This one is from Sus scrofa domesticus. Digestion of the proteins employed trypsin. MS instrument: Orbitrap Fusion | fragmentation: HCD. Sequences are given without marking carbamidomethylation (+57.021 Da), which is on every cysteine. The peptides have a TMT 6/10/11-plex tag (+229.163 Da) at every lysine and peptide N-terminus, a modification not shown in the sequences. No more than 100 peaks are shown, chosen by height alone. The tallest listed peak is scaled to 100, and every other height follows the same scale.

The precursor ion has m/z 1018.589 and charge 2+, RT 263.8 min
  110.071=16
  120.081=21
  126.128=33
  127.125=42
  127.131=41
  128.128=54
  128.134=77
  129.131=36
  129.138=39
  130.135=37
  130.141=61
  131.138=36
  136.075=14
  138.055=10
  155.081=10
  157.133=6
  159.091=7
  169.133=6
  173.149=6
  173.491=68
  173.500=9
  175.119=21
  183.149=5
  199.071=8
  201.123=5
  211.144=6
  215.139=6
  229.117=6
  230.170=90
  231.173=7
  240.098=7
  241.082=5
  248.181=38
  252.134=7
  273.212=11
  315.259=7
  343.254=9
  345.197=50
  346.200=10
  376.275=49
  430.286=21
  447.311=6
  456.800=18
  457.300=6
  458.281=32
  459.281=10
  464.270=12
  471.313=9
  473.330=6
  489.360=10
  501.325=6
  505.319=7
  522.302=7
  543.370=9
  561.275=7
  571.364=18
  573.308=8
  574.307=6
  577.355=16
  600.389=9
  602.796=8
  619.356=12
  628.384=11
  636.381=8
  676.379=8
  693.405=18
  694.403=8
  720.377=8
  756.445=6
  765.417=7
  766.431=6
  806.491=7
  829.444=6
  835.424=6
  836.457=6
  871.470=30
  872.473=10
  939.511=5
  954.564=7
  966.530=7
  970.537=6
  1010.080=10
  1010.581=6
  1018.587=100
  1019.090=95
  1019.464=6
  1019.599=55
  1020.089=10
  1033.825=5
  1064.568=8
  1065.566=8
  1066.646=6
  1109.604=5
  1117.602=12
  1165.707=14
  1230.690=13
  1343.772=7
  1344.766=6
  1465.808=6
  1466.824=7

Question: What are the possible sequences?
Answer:
  DLLGQDVFLIGPPGPLR: 99%

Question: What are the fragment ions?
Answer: 120.08 (imm. F), 126.13 (tag reporter), 127.13 (tag reporter), 127.13 (tag reporter), 128.13 (tag reporter), 128.13 (tag reporter), 129.13 (tag reporter), 129.14 (tag reporter), 130.14 (tag reporter), 130.14 (tag reporter), 131.14 (tag reporter), 175.12 (y1+), 230.17 (intact tag), 231.17 (intact tag isotope), 252.13 (GPP internal), 345.20 (b1+), 346.20 (b1+ isotope), 430.29 (a2+), 458.28 (b2+), 459.28 (b2+ isotope), 522.30 (y5-NH3+), 543.37 (a3+), 571.36 (b3+), 600.39 (a4+), 619.36 (y6-NH3+), 628.38 (b4+), 636.38 (y6+), 676.38 (y7-NH3+), 693.41 (y7+), 694.40 (y7+ isotope), 756.45 (b5+), 806.49 (y8+), 871.47 (b6+), 872.47 (b6+ isotope), 970.54 (b7+), 1010.08 (precursor-NH3++), 1010.58 (precursor-NH3++ isotope), 1018.59 (precursor++), 1019.09 (precursor++ isotope), 1019.60 (precursor++ 2nd isotope), 1066.65 (y10+), 1117.60 (b8+), 1165.71 (y11+), 1230.69 (b9+), 1343.77 (b10+), 1344.77 (b10+ isotope), 1465.81 (y14+)

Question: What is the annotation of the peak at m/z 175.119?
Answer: The peak at m/z 175.119 is y1+: the last residue (R), charge 1+.